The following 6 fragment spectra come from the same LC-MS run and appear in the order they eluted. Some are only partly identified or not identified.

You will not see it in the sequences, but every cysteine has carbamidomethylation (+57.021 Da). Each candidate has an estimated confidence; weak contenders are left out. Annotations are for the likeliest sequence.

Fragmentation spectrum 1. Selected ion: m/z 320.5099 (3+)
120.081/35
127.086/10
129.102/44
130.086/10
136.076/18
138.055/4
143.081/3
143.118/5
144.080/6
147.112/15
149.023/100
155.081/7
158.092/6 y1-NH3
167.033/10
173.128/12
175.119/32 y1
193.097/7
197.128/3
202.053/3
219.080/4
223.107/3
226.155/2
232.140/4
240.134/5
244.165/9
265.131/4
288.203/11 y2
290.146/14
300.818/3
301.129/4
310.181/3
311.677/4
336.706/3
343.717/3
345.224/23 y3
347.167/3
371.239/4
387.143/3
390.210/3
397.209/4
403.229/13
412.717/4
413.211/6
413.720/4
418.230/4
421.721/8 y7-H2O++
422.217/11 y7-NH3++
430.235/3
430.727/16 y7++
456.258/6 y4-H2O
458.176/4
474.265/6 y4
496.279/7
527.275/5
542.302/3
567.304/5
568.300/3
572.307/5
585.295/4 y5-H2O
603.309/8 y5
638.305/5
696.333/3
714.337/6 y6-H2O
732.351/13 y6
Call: VKEEEGLR - confident, 99%
Modified residues: none; Formula: C40H70N12O15; Neutral mass: 958.508 Da

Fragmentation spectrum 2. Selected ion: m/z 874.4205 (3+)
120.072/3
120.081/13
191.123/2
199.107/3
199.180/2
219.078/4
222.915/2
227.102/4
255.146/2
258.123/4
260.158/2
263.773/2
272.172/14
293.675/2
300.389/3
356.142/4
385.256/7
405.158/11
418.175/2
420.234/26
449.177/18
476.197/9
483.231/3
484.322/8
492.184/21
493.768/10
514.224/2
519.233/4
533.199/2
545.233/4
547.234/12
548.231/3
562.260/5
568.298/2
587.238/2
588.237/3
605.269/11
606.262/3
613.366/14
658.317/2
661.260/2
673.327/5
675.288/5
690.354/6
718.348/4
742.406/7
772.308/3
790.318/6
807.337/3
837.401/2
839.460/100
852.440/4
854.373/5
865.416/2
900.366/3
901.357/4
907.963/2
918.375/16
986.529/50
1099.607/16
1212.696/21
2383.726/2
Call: unidentified
Neutral mass: 2620.240 Da

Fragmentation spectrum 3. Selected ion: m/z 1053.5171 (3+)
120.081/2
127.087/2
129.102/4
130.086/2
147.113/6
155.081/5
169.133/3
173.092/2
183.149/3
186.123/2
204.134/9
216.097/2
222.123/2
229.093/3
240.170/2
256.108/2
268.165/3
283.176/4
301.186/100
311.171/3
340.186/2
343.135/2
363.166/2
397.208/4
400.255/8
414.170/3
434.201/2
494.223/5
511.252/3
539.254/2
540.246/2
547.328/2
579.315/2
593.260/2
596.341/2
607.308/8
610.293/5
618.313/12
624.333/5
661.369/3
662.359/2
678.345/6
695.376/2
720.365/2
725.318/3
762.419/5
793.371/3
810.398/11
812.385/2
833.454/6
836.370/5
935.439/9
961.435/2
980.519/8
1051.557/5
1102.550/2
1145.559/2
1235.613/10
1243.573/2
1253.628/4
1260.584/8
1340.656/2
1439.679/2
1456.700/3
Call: unknown
Neutral mass: 3157.529 Da

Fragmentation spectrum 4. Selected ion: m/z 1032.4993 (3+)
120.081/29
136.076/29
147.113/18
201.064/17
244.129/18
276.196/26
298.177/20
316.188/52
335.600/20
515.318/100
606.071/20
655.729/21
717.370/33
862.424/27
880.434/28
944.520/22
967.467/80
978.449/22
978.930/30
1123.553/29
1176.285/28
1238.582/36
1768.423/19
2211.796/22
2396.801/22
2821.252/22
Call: none found
Neutral mass: 3094.476 Da

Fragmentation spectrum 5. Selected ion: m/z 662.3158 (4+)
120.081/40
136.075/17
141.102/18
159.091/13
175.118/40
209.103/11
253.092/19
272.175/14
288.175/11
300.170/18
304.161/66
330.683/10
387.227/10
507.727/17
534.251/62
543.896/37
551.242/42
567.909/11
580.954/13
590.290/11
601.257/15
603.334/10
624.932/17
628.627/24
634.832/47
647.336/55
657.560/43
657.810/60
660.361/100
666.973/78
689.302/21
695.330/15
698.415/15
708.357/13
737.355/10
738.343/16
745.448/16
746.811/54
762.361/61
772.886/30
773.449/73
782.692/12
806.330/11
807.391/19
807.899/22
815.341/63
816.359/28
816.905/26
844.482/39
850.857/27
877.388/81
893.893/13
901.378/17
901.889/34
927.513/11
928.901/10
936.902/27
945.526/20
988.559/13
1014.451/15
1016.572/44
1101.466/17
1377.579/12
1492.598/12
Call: no confident match
Neutral mass: 2645.234 Da
A peptide near this m/z would explain some peaks: RIWFGIATAHDFESHDDITEER [z=4] - y1 175.118, y2 304.161, y4 534.251, y5 647.336, b5 660.361, y6 762.361, b6 773.449, b7 844.482, y7 877.388, b8 945.526, y8 1014.451, b9 1016.572

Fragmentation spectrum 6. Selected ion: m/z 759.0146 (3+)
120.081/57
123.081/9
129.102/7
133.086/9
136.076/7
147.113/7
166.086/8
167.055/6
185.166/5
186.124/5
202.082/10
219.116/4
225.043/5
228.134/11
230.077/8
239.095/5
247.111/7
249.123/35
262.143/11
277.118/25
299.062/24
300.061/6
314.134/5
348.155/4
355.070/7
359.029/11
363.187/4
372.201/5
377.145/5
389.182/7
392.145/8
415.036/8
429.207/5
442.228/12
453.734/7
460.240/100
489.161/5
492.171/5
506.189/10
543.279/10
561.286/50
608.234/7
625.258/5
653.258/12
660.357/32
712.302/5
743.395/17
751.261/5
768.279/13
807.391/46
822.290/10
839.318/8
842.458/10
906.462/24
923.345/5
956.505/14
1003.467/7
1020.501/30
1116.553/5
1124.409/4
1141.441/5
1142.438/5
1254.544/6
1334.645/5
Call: no peptide assigned
Neutral mass: 2274.022 Da
A peptide near this m/z would explain some peaks: FEDNFDATSNLNVM[+15.9949]VTPTDK [z=3] - y1 147.113, b2 277.118, y3 363.187, b3 392.145, y4 460.240, b4 506.189, y5 561.286, b5 653.258, y6 660.357, b6 768.279, y7 807.391, b7 839.318, y8 906.462, y9 1020.501, b10 1141.441

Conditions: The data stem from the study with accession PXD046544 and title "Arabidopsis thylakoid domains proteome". In terms of species, the sample is from Arabidopsis thaliana. The study maps the protein composition of thylakoid membrane domains (grana, grana margins or connecting domain, curvature, stroma lamellae) in Arabidopsis. Thylakoids were fractionated by digitonin solubilisation and differential centrifugation, and fractions were analysed by shotgun proteomics. The two runs here are a grana and a stroma lamellae fraction. Thylakoids from rosettes solubilised with digitonin, fractions pelleted by differential centrifugation; short SDS-PAGE, in-gel trypsin digestion; C18 nanoLC 60 min gradient, Q Exactive HF data-dependent MS/MS, iRT peptides spiked. Recorded for this sample: strain: Col-0; genotype: wild type; material: thylakoid grana fraction. Enzyme used for proteolysis: trypsin. Ions fragmented via HCD.